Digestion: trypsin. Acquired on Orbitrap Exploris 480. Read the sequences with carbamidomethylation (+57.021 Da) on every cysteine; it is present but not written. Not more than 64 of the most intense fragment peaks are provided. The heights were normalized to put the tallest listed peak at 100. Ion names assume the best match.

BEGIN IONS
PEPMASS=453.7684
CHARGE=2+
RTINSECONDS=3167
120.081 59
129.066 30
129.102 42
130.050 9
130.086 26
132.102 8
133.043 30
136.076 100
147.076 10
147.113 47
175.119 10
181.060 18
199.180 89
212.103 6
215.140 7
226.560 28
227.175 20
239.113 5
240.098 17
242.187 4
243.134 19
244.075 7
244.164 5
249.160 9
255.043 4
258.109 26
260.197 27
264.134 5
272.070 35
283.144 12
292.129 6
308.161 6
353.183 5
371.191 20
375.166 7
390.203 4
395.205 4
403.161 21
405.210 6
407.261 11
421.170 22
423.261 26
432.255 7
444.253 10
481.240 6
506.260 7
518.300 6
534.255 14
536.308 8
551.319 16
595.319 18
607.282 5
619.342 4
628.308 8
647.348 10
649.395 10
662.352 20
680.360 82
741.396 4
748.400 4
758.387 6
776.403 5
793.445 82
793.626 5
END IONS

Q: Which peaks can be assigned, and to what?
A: {"147.113": "y1", "260.197": "y2", "423.261": "y3", "551.319": "y4", "680.360": "y5", "793.445": "y6", "227.175": "b2", "129.102": "y1-18", "130.086": "y1-17", "242.187": "y2-18", "662.352": "y5-18", "199.180": "a2", "215.140": "int(LE-28)", "240.098": "int(EQ-18)", "243.134": "int(LE)", "258.109": "int(EQ)", "264.134": "int(QY-28)", "292.129": "int(QY)", "353.183": "int(LEQ-18)", "371.191": "int(LEQ)", "403.161": "int(EQY-18)", "405.210": "int(QYL)", "421.170": "int(EQY)", "534.255": "int(LEQY)", "136.076": "imm Y"}

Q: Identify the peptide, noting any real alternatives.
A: ILEQYLK (0.99)

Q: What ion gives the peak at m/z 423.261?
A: mz=423.261; ion=y3; description=the last 3 residues (YLK), charge 1+

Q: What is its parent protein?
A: Family 31 glycosyl hydrolase, alpha-glucosidase (Ferpe_1831, H9UED9), residues 161 to 167.